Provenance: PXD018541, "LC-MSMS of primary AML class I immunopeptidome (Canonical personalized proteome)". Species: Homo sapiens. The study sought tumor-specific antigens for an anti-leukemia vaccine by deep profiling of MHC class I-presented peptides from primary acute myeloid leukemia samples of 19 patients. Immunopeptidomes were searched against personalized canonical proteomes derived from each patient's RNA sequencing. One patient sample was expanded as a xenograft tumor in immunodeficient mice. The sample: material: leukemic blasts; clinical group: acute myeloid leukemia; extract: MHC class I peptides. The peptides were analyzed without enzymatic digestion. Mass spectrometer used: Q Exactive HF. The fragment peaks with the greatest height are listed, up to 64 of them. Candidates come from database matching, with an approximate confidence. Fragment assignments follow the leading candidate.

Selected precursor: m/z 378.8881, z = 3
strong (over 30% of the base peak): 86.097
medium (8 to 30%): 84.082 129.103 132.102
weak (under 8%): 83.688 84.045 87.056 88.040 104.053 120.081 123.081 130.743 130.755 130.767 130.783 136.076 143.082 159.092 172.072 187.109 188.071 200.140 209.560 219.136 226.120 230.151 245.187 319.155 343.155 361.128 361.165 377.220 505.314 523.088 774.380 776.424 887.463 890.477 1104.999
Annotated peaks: y1 (132.102), y2 (245.187), b2 (230.151), b3 (377.220), b4 (505.314), b8 (890.477), int GN (172.072), immonium K-17 (84.082), immonium L/I (86.097), immonium N (87.056), immonium D (88.040), immonium F (120.081)
Candidate sequences:
1) KTFKDVGNLL (confidence 99%)
Modifications: none | Precursor mass error: -1.7 ppm | Explained intensity: 71% | Bonds covered: 5 of 9 | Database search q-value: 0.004 | Order taken from the database: K1-T2, D5-N8